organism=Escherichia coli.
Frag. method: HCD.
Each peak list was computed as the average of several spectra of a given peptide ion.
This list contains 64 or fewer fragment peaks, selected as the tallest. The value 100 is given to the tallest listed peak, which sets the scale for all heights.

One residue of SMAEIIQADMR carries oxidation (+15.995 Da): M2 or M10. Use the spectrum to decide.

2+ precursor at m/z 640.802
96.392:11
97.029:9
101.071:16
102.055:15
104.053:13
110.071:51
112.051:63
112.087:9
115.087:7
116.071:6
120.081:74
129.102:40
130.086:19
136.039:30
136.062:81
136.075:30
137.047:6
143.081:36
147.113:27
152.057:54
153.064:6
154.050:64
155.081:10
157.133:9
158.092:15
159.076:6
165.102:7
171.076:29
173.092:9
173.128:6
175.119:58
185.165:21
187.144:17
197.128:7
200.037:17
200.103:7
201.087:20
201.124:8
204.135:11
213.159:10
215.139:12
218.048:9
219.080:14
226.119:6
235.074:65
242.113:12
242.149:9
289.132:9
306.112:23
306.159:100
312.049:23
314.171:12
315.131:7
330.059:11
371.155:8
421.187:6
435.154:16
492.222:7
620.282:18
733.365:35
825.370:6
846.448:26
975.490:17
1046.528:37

Site: M2. Peptide: SM[+15.9949]AEIIQADMR. Agreement with b2 at 235.074, y2 at 306.159 and y9 at 1046.528 is found for M2 but not for M10.

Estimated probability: 0.99
Ion assignments: [(175.119, "y1"), (306.159, "y2"), (421.187, "y3"), (492.222, "y4"), (620.282, "y5"), (733.365, "y6"), (846.448, "y7"), (975.490, "y8"), (1046.528, "y9"), (235.074, "b2"), (306.112, "b3"), (435.154, "b4"), (158.092, "y1-NH3"), (289.132, "y2-NH3"), (171.076, "b2-CH4SO"), (242.113, "b3-CH4SO"), (371.155, "b4-CH4SO"), (314.171, "internal-AEI"), (315.131, "internal-QAD"), (101.071, "Imm-Q"), (102.055, "Imm-E"), (104.053, "Imm-M"), (112.087, "Imm-R-NH3")]